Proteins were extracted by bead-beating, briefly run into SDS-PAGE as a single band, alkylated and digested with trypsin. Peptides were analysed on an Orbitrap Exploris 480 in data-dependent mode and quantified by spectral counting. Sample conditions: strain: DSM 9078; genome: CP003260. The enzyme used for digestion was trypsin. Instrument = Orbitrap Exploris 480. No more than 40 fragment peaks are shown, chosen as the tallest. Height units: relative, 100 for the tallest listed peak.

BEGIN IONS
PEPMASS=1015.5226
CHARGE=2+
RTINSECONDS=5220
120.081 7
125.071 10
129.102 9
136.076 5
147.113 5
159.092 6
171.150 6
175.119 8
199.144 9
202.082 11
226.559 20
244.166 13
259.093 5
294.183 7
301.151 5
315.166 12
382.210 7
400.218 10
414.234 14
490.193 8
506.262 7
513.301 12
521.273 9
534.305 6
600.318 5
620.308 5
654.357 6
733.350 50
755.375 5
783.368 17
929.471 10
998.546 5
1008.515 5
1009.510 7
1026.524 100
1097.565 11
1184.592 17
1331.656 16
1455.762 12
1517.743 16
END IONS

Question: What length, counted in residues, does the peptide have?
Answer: It has 18 residues.

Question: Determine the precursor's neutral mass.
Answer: The value is 2029.031 Da, the product of (m/z − 1.00728) and 2.

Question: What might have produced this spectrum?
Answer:
- VVSNIWFSAPPVPDNYPK: very high

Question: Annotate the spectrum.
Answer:
imm(F)	120.081
y1-H2O	129.102
imm(Y)	136.076
y1	147.113
imm(W)	159.092
a2	171.150
b2	199.144
internal-SN	202.082
y2	244.166
internal-PPV	294.183
internal-VSN	301.151
internal-SNI	315.166
b4-H2O	382.210
b4	400.218
internal-VSNI	414.234
internal-PDNY	490.193
internal-PPVPD	506.262
b5	513.301
y4	521.273
y6	733.350
y8	929.471
y9-H2O	1008.515
y9-NH3	1009.510
y9	1026.524
y10	1097.565
y11	1184.592
y12	1331.656
y13	1517.743

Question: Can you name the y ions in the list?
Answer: y1, y2, y4, y6, y8, y9, y10, y11, y12 and y13.

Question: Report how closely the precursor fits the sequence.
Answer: Taking 1015.5227 as the calculated m/z, the error equals -0.1 ppm.